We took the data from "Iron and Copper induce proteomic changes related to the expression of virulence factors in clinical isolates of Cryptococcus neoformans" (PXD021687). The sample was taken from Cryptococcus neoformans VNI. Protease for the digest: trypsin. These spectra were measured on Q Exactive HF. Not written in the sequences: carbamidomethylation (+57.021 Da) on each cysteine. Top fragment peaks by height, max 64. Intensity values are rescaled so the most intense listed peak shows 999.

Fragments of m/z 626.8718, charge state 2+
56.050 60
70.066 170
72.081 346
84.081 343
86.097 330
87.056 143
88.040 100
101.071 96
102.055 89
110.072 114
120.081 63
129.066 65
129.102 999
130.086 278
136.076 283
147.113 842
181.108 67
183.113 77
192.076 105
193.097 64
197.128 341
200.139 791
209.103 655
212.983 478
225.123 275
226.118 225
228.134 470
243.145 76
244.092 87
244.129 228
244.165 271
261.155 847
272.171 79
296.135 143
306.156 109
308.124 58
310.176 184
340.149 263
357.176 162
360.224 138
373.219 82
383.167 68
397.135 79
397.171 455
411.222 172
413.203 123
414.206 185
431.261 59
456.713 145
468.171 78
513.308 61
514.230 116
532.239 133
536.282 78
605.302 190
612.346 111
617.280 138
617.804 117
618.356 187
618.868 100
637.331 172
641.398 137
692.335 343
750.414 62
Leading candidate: NLEVRPLAVNK (firm)
Mods: none; Formula: C55H97N17O16; Calculated monoisotopic mass: 1251.7299 Da; Precursor mass error: -0.7 ppm; Explained intensity: 51%; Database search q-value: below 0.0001; Precursor neutral mass: 1251.729 Da; Order not shown by the fragments: N1-L2, V4-R5, P6-L7
Ion assignments: y1 at 147.113, y2 at 261.155, y3 at 360.224, y4 at 431.261, y6 at 641.398, y9^2 at 513.308, b2 at 228.134, b3 at 357.176, b5 at 612.346, y1-H2O at 129.102, y1-NH3 at 130.086, y2-H2O at 243.145, y2-NH3 at 244.129, b3-NH3 at 340.149, a1 at 87.056, a2 at 200.139, prec-NH3^2 at 618.356, immonium P at 70.066, immonium V at 72.081, immonium K-NH3 at 84.081, immonium L/I at 86.097, immonium E at 102.055